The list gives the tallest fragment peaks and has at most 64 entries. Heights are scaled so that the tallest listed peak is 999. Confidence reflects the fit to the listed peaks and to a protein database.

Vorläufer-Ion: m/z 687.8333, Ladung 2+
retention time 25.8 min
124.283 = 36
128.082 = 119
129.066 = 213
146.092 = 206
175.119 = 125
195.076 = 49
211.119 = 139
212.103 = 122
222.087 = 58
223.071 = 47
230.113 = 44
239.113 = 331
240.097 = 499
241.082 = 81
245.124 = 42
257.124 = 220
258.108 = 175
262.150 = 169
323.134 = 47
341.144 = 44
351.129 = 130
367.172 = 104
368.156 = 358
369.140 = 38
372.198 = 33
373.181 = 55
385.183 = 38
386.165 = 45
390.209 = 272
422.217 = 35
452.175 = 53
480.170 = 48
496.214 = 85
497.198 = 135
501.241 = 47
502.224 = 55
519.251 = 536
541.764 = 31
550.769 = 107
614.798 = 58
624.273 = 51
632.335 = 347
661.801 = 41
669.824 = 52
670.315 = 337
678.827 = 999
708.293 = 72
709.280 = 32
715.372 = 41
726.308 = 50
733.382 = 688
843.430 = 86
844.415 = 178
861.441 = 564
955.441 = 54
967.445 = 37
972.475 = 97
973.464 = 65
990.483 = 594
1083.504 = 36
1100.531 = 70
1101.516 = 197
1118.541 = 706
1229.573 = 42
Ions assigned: {"y1": 175.119, "int. QT-H2O": 212.103, "int. QT": 230.113, "b2-H2O": 239.113, "b2-NH3": 240.097, "y2-NH3": 245.124, "b2": 257.124, "int. QE": 258.108, "y2": 262.150, "b3-H2O": 367.172, "b3-NH3": 368.156, "y3-H2O": 372.198, "y3-NH3": 373.181, "b3": 385.183, "int. QQE": 386.165, "y3": 390.209, "y7-H2O²⁺": 422.217, "b4-H2O": 496.214, "b4-NH3": 497.198, "y4-H2O": 501.241, "y4-NH3": 502.224, "y4": 519.251, "y9-H2O²⁺": 550.769, "y10-H2O²⁺": 614.798, "b5-H2O": 624.273, "y5": 632.335, "prec-H2O²⁺": 678.827, "y6-H2O": 715.372, "b6-NH3": 726.308, "y6": 733.382, "y7-H2O": 843.430, "y7-NH3": 844.415, "y7": 861.441, "b8-H2O": 967.445, "y8-H2O": 972.475, "y8-NH3": 973.464, "y8": 990.483, "y9-H2O": 1100.531, "y9-NH3": 1101.516, "y9": 1118.541, "y10-NH3": 1229.573}
Leading candidate: QQQEQTIEQSR
Estimated confidence: very strong, 99%
Modified residues: none; Formula: C54H91N19O23; Backbone bonds with an ion: 9 of 10; Observed mass: 1373.652 Da; Peptide ends: one end was not made by the enzyme; Stretches of unproven order: none

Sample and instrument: Sample species: Marchantia polymorpha. The digestion used trypsin. Acquisition: HCD on Orbitrap Exploris 480.